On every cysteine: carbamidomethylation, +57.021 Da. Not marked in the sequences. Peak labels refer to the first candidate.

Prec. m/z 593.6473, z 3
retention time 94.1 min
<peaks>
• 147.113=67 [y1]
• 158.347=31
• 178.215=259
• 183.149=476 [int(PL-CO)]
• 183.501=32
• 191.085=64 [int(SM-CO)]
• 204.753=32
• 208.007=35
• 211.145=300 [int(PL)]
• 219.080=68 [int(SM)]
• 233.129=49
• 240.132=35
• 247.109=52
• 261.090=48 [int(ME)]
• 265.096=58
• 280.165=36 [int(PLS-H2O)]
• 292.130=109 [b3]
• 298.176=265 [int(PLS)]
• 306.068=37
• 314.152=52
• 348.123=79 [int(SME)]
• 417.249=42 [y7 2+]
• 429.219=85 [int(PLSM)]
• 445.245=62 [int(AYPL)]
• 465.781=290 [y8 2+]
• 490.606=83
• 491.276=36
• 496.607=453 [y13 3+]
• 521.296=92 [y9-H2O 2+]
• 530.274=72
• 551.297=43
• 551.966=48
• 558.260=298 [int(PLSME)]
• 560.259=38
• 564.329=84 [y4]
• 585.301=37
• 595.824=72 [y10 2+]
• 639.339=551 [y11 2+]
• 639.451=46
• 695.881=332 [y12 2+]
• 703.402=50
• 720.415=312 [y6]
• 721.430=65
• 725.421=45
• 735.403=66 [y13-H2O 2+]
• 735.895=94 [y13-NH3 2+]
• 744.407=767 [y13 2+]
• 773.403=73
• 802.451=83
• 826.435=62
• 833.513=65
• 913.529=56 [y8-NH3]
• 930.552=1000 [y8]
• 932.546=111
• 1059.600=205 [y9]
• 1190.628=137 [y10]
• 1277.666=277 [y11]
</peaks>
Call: GAYPLSMEPIGVRFNK [confident, 99%]
Modified residues: none
Explained intensity: 81%
Neutral mass: 1777.920 Da
Stretches of unproven order: G1-Y3, G11-V12, R13-N15

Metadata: Organism(s): Macaca mulatta. Recorded for this sample: material: depleted plasma; health: cortical injury of primary motor cortex; time: 14 days after injury (before second infusion). The peptides come from proteins digested with trypsin. Instrument: Orbitrap Fusion Lumos (fragmentation by HCD).